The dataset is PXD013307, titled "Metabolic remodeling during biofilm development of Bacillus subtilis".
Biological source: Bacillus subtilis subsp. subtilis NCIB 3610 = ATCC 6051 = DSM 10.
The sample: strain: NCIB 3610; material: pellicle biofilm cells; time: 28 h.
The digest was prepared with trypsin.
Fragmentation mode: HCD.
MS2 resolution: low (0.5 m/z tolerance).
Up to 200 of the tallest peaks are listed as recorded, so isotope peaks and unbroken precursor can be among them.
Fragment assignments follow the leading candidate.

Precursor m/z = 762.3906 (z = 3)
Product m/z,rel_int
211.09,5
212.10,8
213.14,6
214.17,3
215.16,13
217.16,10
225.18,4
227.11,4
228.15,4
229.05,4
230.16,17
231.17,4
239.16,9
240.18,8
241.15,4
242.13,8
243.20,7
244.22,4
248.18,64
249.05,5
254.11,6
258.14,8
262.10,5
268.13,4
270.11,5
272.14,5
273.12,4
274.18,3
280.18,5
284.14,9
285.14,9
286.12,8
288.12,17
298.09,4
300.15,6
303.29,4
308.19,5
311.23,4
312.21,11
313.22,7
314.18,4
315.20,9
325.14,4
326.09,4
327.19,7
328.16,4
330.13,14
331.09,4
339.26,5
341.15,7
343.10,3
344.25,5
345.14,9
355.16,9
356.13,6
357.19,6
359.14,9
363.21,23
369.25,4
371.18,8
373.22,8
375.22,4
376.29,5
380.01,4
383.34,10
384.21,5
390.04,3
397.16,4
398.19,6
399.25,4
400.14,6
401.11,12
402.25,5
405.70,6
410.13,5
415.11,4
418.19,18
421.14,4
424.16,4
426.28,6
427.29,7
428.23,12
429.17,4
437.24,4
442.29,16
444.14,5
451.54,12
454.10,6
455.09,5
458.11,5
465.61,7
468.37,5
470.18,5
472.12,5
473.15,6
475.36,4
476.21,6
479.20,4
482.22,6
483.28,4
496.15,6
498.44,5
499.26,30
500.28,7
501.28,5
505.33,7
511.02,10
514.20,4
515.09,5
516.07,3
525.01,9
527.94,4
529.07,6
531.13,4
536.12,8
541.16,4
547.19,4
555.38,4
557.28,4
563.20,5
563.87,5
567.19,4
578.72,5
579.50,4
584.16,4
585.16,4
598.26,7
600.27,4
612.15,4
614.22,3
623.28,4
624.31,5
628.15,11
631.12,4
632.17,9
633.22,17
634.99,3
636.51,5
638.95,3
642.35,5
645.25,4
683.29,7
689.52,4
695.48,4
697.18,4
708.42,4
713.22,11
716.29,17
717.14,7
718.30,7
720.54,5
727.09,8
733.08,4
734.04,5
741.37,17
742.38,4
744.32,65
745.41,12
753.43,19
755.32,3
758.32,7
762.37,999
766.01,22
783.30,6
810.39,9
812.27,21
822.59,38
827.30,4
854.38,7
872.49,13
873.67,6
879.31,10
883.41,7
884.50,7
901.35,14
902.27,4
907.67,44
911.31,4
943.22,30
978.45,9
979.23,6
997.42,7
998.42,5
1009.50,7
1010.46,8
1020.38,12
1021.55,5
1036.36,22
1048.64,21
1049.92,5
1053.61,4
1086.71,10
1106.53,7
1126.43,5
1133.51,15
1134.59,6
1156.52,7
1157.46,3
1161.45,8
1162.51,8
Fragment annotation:
303.29,y2 +KR
499.26,y4 +PV
598.26,y5 +V
758.32,y6 +C[Carbamidomethyl]
872.49,y7 +N
1009.50,y8 +H
1156.52,y9 +F
716.29,y11++ +C[Carbamidomethyl]D
766.01,y12++ +V
822.59,y13++ +L
907.67,y15++ +GI
943.22,y16++ +A
978.45,y17++ +A
1036.36,y18++ +D
1086.71,y19++ +T
215.16,b2 +LT
330.13,b3 +D
401.11,b4 +A
642.35,b7 +AGI
402.25,b4 13C
500.28,y4 13C
873.67,y7 13C
1157.46,y9 13C
Putative IDs:
1) LTDAAGILVC[Carbamidomethyl]DFHNC[Carbamidomethyl]VPVKR (confidence 99%)
Elemental formula: C99H161N29O29S2
Error: +1.9 ppm
Matched intensity: 13%
Backbone bonds with an ion: 15 of 19
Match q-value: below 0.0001
Source protein: Probable murein peptide carboxypeptidase (ykfA, O34851)
Protein positions: 236-255
Organism: Bacillus subtilis
Neutral mass: 2284.150 Da
Residues whose order the peaks leave open: G6-I7, C10-D11, P17-V18, K19-R20